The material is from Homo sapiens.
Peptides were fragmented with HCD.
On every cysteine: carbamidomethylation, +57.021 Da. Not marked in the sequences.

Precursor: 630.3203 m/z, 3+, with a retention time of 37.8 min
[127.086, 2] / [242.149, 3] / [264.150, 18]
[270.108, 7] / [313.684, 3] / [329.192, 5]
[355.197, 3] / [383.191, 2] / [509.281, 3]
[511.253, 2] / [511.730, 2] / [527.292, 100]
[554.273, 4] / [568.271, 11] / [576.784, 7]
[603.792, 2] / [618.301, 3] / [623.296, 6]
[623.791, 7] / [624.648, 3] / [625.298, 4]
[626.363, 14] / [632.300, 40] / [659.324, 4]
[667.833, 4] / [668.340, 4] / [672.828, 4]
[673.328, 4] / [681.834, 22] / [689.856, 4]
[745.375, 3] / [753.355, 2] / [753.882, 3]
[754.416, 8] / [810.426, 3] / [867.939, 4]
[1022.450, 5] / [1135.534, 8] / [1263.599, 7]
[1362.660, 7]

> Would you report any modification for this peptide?
No, none to report.

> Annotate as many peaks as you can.
y3 at 329.19 | y5 at 527.29 | y5^2 at 264.15 | y6 at 626.36 | y6^2 at 313.68 | y7 at 754.42 | y13^2 at 689.86 | y14^2 at 753.88 | y15^2 at 810.43 | y16^2 at 867.94 | b3 at 270.11 | b4 at 383.19 | b5 at 511.25 | b10 at 1022.45 | b10^2 at 511.73 | b11 at 1135.53 | b11^2 at 568.27 | b12 at 1263.60 | b12^2 at 632.30 | b13 at 1362.66 | b13^2 at 681.83 | y5-H2O at 509.28 | y14-NH3^2 at 745.38 | b12-H2O^2 at 623.30 | b12-NH3^2 at 623.79 | b13-H2O^2 at 672.83 | a2 at 127.09 | a4 at 355.20 | precursor-NH3^3 at 624.65 | int. LQ at 242.15 | b13-H2O^2+i at 673.33

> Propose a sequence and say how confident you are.
GPDLQASHSELQVPTPGR (confidence 0.99)

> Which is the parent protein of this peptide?
Protein VAC14 homolog (VAC14, Q08AM6), residues 485 to 502.